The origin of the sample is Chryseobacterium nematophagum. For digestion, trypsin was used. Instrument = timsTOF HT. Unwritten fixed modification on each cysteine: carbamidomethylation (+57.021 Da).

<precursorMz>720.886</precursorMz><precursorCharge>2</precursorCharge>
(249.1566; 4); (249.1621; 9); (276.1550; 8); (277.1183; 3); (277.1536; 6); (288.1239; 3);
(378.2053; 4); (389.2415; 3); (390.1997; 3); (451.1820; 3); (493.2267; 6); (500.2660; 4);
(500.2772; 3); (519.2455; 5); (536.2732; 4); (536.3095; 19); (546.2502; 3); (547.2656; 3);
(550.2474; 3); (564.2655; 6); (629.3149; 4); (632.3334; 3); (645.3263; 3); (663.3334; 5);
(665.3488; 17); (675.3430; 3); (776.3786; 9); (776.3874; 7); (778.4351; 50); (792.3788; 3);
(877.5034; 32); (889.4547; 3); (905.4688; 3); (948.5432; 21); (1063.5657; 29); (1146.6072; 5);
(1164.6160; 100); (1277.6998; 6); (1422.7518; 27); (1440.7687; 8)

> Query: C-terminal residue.
Lysine [K].

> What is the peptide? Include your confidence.
- YITDAVLEFIEK | secure, 99%

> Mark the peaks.
249.1621 -> a2, 276.1550 -> y2, 277.1183 -> int(EF), 277.1536 -> b2, 378.2053 -> b3, 389.2415 -> y3, 390.1997 -> int(LEF), 493.2267 -> b4, 519.2455 -> int(EFIE), 536.2732 -> a5, 536.3095 -> y4, 546.2502 -> b5-H2O, 564.2655 -> b5, 645.3263 -> b6-H2O, 663.3334 -> b6, 665.3488 -> y5, 778.4351 -> y6, 877.5034 -> y7, 905.4688 -> b8, 948.5432 -> y8, 1063.5657 -> y9, 1146.6072 -> y10-H2O, 1164.6160 -> y10, 1277.6998 -> y11, 1440.7687 -> precursor

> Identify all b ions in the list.
b2, b3, b4, b5, b6 and b8.

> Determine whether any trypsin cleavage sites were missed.
Zero missed sites.

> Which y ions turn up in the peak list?
y2, y3, y4, y5, y6, y7, y8, y9, y10 and y11.